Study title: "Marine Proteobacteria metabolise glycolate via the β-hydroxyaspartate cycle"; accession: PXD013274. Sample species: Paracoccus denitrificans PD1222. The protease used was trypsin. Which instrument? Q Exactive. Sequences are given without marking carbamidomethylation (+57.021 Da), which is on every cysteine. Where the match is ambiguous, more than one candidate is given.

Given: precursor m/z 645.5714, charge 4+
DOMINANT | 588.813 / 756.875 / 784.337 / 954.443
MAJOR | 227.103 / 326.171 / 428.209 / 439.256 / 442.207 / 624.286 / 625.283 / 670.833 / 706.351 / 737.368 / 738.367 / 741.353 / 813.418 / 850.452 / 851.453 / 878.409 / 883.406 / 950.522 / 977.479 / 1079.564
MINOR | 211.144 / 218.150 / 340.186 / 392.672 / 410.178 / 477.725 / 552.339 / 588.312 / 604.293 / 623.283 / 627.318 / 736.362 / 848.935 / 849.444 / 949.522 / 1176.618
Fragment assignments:
y2 218.150
b7^2 392.672
b4 410.178
b8^2 442.207
b9^2 477.725
y6 604.293
y11^2 627.318
y12^2 670.833
y13^2 706.351
y7 741.353
y14^2 756.875
b7 784.337
y15^2 813.418
y16^2 848.935
y16^2 isotope 849.444
y8 878.409
b8 883.406
b9 954.443
y9 977.479
Possible identities:
1. SGQHPYNVALTASYIVHHGEEAAK	0.99
Modified residues: none
Elemental formula: C114H171N33O36
Monoisotopic mass: 2578.2564 Da
Matched intensity: 52%
Backbone bonds with an ion: 13 of 23
Protein: Extracellular solute-binding protein, family 1 (Pden_4447, A1BAG7)
Protein positions: 155-178
Precursor neutral mass: 2578.256 Da